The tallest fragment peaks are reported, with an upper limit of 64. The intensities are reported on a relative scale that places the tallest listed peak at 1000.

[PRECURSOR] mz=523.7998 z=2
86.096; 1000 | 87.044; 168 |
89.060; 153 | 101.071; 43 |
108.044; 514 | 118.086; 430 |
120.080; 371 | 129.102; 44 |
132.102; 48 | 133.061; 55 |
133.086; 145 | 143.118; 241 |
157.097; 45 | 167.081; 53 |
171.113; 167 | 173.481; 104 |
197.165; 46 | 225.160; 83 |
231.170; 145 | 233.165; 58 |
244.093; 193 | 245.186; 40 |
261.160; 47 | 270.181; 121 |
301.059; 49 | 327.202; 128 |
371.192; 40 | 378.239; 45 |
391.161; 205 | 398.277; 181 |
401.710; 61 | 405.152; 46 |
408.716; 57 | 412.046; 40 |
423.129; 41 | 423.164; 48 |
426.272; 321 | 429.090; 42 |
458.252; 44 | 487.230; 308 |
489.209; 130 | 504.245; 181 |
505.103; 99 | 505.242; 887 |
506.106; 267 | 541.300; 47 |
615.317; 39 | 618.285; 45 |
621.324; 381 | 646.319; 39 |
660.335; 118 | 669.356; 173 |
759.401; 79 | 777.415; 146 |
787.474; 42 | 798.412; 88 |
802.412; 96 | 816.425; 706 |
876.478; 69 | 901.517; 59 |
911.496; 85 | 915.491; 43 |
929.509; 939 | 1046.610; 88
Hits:
1. GLVGVDQFLV, probability 0.99
Modified residues: none
Chemical formula: C49H79N11O14
Monoisotopic mass: 1045.5808 Da
Mass error: +4.1 ppm
Bond coverage: 8 of 9
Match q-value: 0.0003
Organism: Homo sapiens
Measured neutral mass: 1045.585 Da
Residues whose order the peaks leave open: G1-L2
Interpreted peaks: imm(L/I) = 86.10 | imm(Q) = 101.07 | y1 = 118.09 | imm(F) = 120.08 | internal VG-CO = 129.10 | a2 = 143.12 | internal VG = 157.10 | b2 = 171.11 | y2 = 231.17 | internal FL-CO = 233.17 | internal DQ = 244.09 | internal FL = 261.16 | b3 = 270.18 | b4 = 327.20 | internal VGVD = 371.19 | y3 = 378.24 | internal DQF = 391.16 | a5 = 398.28 | b5 = 426.27 | internal DQFL = 504.25 | b6 = 541.30 | y5 = 621.32 | b7 = 669.36 | y7-H2O = 759.40 | y7 = 777.42 | b8-H2O = 798.41 | b8 = 816.43 | y8 = 876.48 | a9 = 901.52 | b9-H2O = 911.50 | b9 = 929.51

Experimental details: Sampled organism(s): Homo sapiens. The study characterises the HLA class I immunopeptidome of an Ewing sarcoma cell line expressing HLA-A*02:01 to find presented epitopes of the tumour-associated antigen LOXHD1. Cells were analysed before and after interferon gamma exposure, and the eluted peptides were fractionated into pools before LC-MS. Proteolytic digestion was not part of the sample preparation. Instrument: Orbitrap Fusion.